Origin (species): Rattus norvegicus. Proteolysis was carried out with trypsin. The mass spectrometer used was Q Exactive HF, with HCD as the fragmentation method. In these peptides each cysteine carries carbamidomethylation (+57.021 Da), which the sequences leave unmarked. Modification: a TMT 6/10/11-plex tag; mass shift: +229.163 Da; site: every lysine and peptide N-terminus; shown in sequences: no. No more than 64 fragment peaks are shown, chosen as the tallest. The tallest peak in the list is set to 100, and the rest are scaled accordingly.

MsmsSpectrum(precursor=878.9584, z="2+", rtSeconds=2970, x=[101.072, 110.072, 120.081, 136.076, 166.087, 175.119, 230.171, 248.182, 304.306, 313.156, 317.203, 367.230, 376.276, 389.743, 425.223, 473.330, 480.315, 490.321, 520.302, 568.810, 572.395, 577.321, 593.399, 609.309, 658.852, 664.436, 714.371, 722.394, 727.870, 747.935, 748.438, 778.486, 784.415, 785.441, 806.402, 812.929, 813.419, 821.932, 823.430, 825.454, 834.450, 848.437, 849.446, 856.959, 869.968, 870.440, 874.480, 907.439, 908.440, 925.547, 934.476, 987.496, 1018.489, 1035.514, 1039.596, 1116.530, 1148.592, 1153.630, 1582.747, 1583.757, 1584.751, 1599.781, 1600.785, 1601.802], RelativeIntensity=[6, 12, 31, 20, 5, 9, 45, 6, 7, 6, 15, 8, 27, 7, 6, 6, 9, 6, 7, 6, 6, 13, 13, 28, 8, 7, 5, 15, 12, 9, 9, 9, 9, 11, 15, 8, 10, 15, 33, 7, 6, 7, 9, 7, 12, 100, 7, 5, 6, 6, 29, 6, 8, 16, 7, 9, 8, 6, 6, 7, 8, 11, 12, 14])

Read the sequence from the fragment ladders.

The precursor, m/z 878.9584 with charge state 2+, has neutral mass 1755.902 Da.

b series from the N-terminal end, starting value H+ (1.007):
b1 367.230: +366.223 = H with the terminal +229.16
b2 480.315: +113.085 = L/I
b3 593.399: +113.084 = L/I
b4 664.436: +71.037 = A
b5 778.486: +114.050 = N
b6 925.547: +147.061 = F
b7 1039.596: +114.049 = N
b8 1153.630: +114.034 = N
Whole peptide (MH+, less water) minus the last b ion: 585.27 = a gap (residues unknown)

That gives HLLANFNN<gap 585.27>; these steps do not settle the rest. Read L as L or I.

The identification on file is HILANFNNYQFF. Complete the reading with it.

Gap 585.27 -> YQFF (585.259)
Peptide mass: 1755.894 Da (calculated).

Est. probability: 99%
Annotated peaks:
m/z 870.44: p-NH3 2+
m/z 230.17: cleaved tag
m/z 120.08: imm. F
m/z 136.08: imm. Y
m/z 593.40: b3
m/z 577.32: b8 2+
m/z 110.07: imm. H
m/z 778.49: b5
m/z 480.32: b2
m/z 658.85: b9 2+
m/z 367.23: b1
m/z 664.44: b4
m/z 1039.60: b7
m/z 520.30: b7 2+
m/z 1153.63: b8
m/z 101.07: imm. Q
m/z 568.81: b8-NH3 2+
m/z 313.16: y2
m/z 925.55: b6
m/z 714.37: b10-NH3 2+
m/z 166.09: y1